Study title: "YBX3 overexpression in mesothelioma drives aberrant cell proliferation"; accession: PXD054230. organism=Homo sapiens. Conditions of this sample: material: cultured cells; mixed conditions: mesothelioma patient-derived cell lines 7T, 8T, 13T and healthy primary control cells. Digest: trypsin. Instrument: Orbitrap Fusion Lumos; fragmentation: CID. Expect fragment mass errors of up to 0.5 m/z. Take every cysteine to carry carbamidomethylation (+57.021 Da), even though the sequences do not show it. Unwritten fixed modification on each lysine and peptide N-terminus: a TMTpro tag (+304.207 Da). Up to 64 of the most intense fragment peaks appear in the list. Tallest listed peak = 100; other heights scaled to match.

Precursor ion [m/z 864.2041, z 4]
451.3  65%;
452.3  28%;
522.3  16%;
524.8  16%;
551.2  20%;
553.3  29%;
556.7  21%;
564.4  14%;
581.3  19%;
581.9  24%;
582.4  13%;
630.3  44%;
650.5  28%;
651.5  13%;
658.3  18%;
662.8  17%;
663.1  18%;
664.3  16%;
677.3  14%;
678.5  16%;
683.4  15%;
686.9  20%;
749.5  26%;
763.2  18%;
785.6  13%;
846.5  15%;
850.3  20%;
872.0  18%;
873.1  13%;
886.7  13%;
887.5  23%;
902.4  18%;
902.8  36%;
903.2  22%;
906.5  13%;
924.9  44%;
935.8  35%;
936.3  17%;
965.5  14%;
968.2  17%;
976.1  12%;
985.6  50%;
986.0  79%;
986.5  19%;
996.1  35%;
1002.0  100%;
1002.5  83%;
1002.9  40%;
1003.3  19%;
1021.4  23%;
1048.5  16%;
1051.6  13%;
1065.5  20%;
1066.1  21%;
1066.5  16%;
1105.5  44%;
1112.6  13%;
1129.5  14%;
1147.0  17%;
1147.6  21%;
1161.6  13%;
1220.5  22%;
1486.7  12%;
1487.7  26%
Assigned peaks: 451.3 is y1, 522.3 is y2, 564.4 is y8²⁺, 650.5 is y3, 651.5 is y3 isotope, 749.5 is y4, 906.5 is b13-H2O²⁺, 986.0 is y16²⁺, 1048.5 is b7, 1066.1 is y17²⁺, 1147.0 is y18²⁺, 1161.6 is b8
Best candidate: EGILSDEIYCPPETAVLLGSYAVQAK plus a sodium ion in place of a proton (+21.982 Da), site not determined 0.40